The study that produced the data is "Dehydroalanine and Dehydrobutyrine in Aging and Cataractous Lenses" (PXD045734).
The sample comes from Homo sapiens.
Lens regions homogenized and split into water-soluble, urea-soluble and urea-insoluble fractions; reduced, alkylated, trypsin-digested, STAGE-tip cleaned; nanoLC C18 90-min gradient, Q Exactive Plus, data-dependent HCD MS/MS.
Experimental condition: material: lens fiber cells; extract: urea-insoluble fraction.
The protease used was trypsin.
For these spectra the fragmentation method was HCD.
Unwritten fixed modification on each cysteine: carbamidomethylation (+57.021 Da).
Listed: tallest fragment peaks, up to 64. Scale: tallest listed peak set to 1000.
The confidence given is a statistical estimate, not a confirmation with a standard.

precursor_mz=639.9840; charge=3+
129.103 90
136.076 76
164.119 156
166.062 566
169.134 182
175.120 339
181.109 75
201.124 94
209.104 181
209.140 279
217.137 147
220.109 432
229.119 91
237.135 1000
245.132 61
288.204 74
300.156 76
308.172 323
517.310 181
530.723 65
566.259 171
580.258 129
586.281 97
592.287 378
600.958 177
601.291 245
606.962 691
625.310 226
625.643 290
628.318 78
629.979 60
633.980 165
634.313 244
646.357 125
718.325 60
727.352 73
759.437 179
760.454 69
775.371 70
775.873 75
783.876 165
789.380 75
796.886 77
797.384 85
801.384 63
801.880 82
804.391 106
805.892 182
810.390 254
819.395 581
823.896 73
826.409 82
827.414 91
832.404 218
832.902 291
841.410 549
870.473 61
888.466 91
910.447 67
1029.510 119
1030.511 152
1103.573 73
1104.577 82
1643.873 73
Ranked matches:
#1 VHALEQVSQELETQLR with a calcium ion in place of two protons (+37.947 Da); the site is not settled (fairly confident, 90%)
Protein's organism: Homo sapiens; Measured neutral mass: 1916.930 Da
Ions assigned:
175.120 y1
209.140 a2
237.135 b2
288.204 y2
308.172 b3
517.310 y4
580.258 b10^2+
606.962 y15^3+
633.980 precursor-H2O^3+
634.313 precursor-NH3^3+
646.357 y5
759.437 y6
796.886 y13-H2O^2+
797.384 y13-NH3^2+
805.892 y13^2+
832.404 y14-H2O^2+
832.902 y14-NH3^2+
841.410 y14^2+
870.473 y7-H2O
1103.573 y9
1104.577 y9 13C